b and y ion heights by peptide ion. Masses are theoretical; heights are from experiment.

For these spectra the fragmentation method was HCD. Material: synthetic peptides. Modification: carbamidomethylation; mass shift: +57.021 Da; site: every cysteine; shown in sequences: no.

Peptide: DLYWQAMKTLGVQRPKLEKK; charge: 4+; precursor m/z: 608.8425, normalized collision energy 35
147.11	37	y1
229.12	100	b2
248.17	1	y6^3
275.21	25	y2
392.18	6	b3
404.25	3	y3
466.29	1	y12^3
508.99	2	y13^3
513.82	1	y8^2
517.33	2	y4
552.67	1	y14^3
563.36	2	y9^2
576.35	7	y15^3
591.87	19	y10^2
619.04	14	y16^3
648.41	8	y11^2
681.06	33	y17^3
698.94	17	y12^2
735.42	47	y18^3
742.48	3	y6
762.98	12	y13^2
828.50	12	y14^2
864.02	27	y15^2
928.05	16	y16^2
1021.09	2	y17^2
1182.73	3	y10

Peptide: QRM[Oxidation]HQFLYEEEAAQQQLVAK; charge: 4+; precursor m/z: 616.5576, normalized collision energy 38
147.11	86	y1
218.15	67	y2
317.22	31	y3
349.16	41	b5^2
422.70	100	b6^2
430.30	30	y4
479.24	94	b7^2
558.36	11	y5
560.77	53	b8^2
569.26	10	b4
625.29	65	b9^2
686.42	40	y6
689.81	71	b10^2
697.32	14	b5
754.34	59	b11^2
789.85	16	b12^2
844.39	13	b6
885.52	14	y8
957.47	33	b7

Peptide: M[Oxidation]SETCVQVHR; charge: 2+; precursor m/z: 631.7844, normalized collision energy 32
175.12	38	y1
235.07	61	b2
312.18	61	y2
364.12	24	b3
411.25	33	y3
450.23	17	y7^2
465.16	9	b4
514.75	7	y8^2
539.30	61	y4
558.27	6	y9^2
638.37	43	y5
798.40	73	y6
899.45	100	y7
1028.49	51	y8
1115.53	30	y9